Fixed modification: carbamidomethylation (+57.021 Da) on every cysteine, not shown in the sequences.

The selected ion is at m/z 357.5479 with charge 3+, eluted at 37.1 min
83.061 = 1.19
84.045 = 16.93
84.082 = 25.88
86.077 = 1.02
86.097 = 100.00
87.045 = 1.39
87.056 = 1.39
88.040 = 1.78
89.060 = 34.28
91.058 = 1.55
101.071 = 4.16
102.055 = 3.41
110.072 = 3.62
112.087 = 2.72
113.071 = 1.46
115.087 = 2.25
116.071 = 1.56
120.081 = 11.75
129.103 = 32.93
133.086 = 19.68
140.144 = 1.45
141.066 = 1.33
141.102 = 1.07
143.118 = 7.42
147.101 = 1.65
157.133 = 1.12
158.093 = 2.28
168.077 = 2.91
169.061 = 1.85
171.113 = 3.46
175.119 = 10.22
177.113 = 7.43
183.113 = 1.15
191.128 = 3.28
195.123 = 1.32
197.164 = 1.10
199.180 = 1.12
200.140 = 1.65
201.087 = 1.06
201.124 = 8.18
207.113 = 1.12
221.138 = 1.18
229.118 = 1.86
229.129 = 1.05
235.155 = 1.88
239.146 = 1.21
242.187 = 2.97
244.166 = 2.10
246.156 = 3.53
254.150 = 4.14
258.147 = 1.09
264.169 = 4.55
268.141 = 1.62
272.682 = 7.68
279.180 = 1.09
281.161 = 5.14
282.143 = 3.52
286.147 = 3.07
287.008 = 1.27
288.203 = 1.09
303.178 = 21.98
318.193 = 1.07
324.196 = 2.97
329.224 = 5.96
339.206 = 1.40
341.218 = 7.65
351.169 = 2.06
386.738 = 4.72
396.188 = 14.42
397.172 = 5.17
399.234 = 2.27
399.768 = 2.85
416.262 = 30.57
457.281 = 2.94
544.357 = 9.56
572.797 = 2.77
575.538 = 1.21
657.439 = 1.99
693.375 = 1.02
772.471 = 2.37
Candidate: QGLDIKLGAR [confident, 99%]
Elemental formula: C46H83N15O14
Calculated mass: 1069.6244 Da
Precursor error: -2.4 ppm
Backbone bonds with an ion: 7 of 9
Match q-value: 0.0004
Measured neutral mass: 1069.622 Da
Order not shown by the fragments: Q1-L3
Interpreted peaks: 175.12 (y1), 246.16 (y2), 303.18 (y3), 416.26 (y4), 544.36 (y5), 272.68 (y5^2+), 657.44 (y6), 329.22 (y6^2+), 772.47 (y7), 386.74 (y7^2+), 229.13 (y2-NH3), 399.23 (y4-NH3), 264.17 (y5-NH3^2+), 168.08 (b2-H2O), 169.06 (b2-NH3), 281.16 (b3-H2O), 282.14 (b3-NH3), 396.19 (b4-H2O), 397.17 (b4-NH3), 101.07 (a1), 158.09 (a2), 143.12 (int GL-CO), 171.11 (int GL), 201.12 (int LD-CO), 229.12 (int LD), 242.19 (int IK), 84.05 (immonium Q-NH3), 84.08 (immonium K-NH3), 86.10 (immonium L/I), 88.04 (immonium D), 112.09 (immonium R-NH3)

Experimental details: Protease for the digest: trypsin. The measurements used Q Exactive HF as the mass spectrometer and HCD for fragmentation.